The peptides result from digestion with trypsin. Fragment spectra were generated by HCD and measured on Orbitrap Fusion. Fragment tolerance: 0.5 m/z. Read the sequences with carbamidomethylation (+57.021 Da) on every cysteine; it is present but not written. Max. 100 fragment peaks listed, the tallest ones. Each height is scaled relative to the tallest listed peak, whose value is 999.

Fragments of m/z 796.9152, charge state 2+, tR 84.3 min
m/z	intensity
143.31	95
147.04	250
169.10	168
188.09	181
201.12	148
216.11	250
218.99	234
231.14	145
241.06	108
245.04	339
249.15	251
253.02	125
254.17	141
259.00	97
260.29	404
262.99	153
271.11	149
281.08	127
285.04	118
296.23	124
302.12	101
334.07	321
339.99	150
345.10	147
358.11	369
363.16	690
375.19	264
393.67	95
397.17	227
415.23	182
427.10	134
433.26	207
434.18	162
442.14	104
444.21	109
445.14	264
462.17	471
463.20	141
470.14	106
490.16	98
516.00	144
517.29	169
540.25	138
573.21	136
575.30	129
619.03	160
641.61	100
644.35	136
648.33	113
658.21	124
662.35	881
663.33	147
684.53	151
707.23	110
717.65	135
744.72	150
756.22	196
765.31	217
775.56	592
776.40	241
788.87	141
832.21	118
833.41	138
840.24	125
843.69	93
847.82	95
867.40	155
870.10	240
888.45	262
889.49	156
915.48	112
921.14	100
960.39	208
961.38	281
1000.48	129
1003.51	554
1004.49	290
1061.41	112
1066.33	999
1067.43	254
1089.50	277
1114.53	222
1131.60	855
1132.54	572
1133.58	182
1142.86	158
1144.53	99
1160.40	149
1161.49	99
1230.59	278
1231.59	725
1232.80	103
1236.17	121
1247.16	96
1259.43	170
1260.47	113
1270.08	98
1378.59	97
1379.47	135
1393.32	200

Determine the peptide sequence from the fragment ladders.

Given a precursor m/z of 796.9152 and a charge of 2+, the neutral mass equals 1591.816 Da.

y ladder (C-terminus first), start = water + proton (19.018):
y1 147.04: +128.02 = K/Q
y2 260.29: +113.25 = L/I
y3 375.19: +114.90 = D
y5 575.30: +200.11 = a gap (could be A + E, or L/I + S, or T + V, in either order)
y6 662.35: +87.05 = S
y7 775.56: +113.21 = L/I
y8 888.45: +112.89 = L/I
y9 1003.51: +115.06 = D
y10 1131.60: +128.09 = K/Q
y11 1230.59: +98.99 = V
Delta (MH+ - last y): 362.23 = a gap that this step does not resolve

Stepping through the b ions from the N-terminus, beginning from a proton (1.007):
b2 216.11: +215.10 = a gap (could be K/Q + S, or N + T, in either order)
b3 363.16: +147.05 = perhaps F, or M(+15.99)

From these steps alone: <215.10><147.05>V(K/Q)DLLS<200.11>DL(K/Q). L = Leu or Ile.

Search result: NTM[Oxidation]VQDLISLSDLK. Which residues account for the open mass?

NT weighs 215.091, for the gap of 215.10.
M[Oxidation] weighs 147.035, for the gap of 147.05.
LS weighs 200.116, for the gap of 200.11.
Whole peptide: calculated 1591.813 Da, measured 1591.816.

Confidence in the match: 0.99
Peak labels: y6 662.35, y10 1131.60, b3 363.16, y7 775.56, y10 13C 1132.54, y9 1003.51, b4 or y4 462.17, y2 260.29, y9 13C 1004.49, y11 1230.59, y3 375.19, b4-17 445.14, y8 888.45, b2 216.11, y1 147.04, y7 13C 776.40, b10-17 or y10-17 1114.53, a2 188.09, y8 13C 889.49, y6 13C 663.33, b3-18 345.10, b5-17 573.21, y6-18 644.35, b9-18 1000.48, y5 575.30, b4-18 or y4-18 444.21